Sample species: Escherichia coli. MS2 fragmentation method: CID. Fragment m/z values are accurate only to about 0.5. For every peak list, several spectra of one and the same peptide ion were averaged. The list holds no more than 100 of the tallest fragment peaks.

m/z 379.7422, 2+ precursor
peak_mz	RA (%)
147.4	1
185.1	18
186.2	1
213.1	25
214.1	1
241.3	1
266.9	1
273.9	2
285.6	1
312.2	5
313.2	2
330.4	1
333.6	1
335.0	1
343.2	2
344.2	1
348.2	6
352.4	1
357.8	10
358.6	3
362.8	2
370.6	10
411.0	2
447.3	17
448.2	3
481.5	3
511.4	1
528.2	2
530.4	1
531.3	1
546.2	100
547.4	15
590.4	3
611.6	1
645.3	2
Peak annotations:
348.2: y(3)
447.3: y(4)
546.2: y(5)
645.3: y(6)
213.1: b(2)
312.2: b(3)
528.2: y(5)-H2O
185.1: a(2)
370.6: prec-H2O++
448.2: y(4) isotope
Candidates, best first:
- LVVVSNK, 99%
Calculated mass: 757.4698 Da
Intensity explained: 75%
Protein's organism: Escherichia coli
Residues the ladder does not order: S5-K7